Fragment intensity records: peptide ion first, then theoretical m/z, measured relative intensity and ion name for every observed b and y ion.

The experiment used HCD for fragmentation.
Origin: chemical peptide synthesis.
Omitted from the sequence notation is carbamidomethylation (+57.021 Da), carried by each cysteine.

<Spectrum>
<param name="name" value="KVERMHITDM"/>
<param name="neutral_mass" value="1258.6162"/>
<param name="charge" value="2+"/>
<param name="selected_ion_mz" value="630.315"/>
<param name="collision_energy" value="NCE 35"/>
<peak_mz>150.058 228.171 265.085 357.213 366.133 391.211 447.753 479.217 498.276 513.314 555.790 644.355 781.414 894.498 903.418 1032.460 1110.572 1131.529</peak_mz>
<intensity>0.28 0.05 0.37 0.04 0.16 1.00 0.57 0.02 0.22 0.13 0.43 0.09 0.58 0.15 0.04 0.13 0.02 0.10</intensity>
<ion>"y(1)" "b(2)" "y(2)" "b(3)" "y(3)" "b(6)^2" "b(7)^2" "y(4)" "b(8)^2" "b(4)" "b(9)^2" "b(5)" "b(6)" "b(7)" "y(7)" "y(8)" "b(9)" "y(9)"</ion>
</Spectrum>

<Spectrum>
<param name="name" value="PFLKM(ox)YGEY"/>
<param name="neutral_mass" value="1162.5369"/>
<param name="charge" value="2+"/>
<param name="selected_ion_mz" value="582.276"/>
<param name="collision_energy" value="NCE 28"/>
<peak_mz>182.081 245.128 358.213 368.145 427.217 486.307 491.739 796.406 806.339 853.428 919.423 982.470 1066.491</peak_mz>
<intensity>1.00 0.43 0.12 0.04 0.09 0.07 0.47 0.09 0.20 0.60 0.59 0.47 0.31</intensity>
<ion>"y(1)" "b(2)" "b(3)" "y(3)" "b(7)^2" "b(4)" "b(8)^2" "b(6)" "y(6)" "b(7)" "y(7)" "b(8)" "y(8)"</ion>
</Spectrum>

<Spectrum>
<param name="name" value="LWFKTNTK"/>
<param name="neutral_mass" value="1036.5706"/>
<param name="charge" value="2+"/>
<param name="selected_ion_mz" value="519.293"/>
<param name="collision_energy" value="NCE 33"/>
<peak_mz>147.113 248.160 300.171 362.203 369.711 446.240 447.239 462.751 463.251</peak_mz>
<intensity>0.60 0.30 0.43 0.32 0.05 0.20 0.07 0.11 1.00</intensity>
<ion>"y(1)" "y(2)" "b(2)" "y(3)" "y(6)^2" "b(7)^2" "b(3)" "y(7)^2" "y(4)"</ion>
</Spectrum>